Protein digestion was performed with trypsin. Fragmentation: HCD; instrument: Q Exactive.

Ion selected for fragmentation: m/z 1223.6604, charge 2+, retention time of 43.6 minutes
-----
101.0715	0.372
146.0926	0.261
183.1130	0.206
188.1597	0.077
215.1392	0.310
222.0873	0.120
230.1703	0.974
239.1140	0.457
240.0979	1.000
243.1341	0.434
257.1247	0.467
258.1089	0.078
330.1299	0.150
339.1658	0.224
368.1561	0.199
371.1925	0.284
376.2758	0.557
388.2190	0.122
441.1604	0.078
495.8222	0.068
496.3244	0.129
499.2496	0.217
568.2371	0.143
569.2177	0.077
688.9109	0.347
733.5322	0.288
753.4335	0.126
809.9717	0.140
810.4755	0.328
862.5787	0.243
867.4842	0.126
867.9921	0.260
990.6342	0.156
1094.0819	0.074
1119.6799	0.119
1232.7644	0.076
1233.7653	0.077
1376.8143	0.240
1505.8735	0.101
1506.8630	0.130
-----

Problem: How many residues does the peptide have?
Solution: Residue count: 17.

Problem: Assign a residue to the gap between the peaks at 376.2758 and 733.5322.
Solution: The gap comes to 357.2564. The residue that fits is lysine (K) with a TMT 6/10/11-plex tag, residue mass 357.2579.

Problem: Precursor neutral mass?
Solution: Multiplying (m/z − 1.00728) by 2 gives a neutral mass of 2445.306 Da.

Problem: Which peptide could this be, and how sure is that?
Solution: LEQQVDDLEGSLEQEK[+229.1629]K[+229.1629]
How sure: 0.99

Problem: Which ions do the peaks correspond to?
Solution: 376.2758 = y1+, 733.5322 = y2+, 862.5787 = y3+, 990.6342 = y4+, 1119.6799 = y5+, 1232.7644 = y6+, 1376.8143 = y8+, 688.9109 = y8++, 1505.8735 = y9+, 753.4335 = y9++, 809.9717 = y10++, 867.4842 = y11++, 243.1341 = b2+, 371.1925 = b3+, 499.2496 = b4+, 1094.0819 = y15-NH3++, 215.1392 = a2+, 330.1299 = int VDD, 101.0715 = imm(Q), 230.1703 = intact tag, 867.9921 = y11++ isotope, 1233.7653 = y6+ isotope

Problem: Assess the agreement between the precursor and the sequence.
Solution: m/z (calc) = 1223.6575; error = +2.4 ppm.

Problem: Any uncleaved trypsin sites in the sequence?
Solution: 1 in total, after K16.